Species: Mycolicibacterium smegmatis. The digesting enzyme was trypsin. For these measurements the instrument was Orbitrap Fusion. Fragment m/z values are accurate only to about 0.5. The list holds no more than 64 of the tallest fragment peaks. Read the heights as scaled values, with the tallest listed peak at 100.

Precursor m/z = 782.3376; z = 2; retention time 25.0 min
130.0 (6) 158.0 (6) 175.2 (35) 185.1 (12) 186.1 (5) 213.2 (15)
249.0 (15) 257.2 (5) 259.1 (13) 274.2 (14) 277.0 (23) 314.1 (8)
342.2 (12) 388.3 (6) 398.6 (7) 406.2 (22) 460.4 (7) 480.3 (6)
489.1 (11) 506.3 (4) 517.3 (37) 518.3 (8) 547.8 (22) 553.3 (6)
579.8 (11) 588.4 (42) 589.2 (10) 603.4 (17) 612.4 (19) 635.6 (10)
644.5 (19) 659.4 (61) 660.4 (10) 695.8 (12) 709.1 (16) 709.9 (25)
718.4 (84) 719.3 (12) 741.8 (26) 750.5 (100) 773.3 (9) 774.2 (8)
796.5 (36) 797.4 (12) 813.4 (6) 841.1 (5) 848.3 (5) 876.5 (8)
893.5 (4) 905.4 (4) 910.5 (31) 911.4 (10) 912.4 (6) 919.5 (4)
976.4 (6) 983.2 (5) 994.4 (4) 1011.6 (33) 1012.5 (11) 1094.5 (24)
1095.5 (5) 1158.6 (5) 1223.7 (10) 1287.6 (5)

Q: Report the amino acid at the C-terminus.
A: Arginine, R.

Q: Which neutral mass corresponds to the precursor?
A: Evaluating 2 × (m/z − 1.00728) gives 1562.661 Da.

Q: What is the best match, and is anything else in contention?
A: M[Oxidation]EEM[Oxidation]TNHAAGWVR
Confidence in the match: high

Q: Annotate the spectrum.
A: 175.2: y1, 274.2: y2, 460.4: y3, 517.3: y4, 588.4: y5, 659.4: y6, 796.5: y7, 910.5: y8, 1011.6: y9, 506.3: y9++, 1158.6: y10, 579.8: y10++, 1287.6: y11, 644.5: y11++, 709.1: y12++, 277.0: b2, 406.2: b3, 553.3: b4, 905.4: b7, 976.4: b8, 257.2: y2-NH3, 893.5: y8-NH3, 259.1: b2-H2O, 249.0: a2, 773.3: p-H2O++, 518.3: y4 isotope, 589.2: y5 isotope, 660.4: y6 isotope, 797.4: y7 isotope, 911.4: y8 isotope, 1012.5: y9 isotope

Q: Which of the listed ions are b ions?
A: b2, b3, b4, b7 and b8.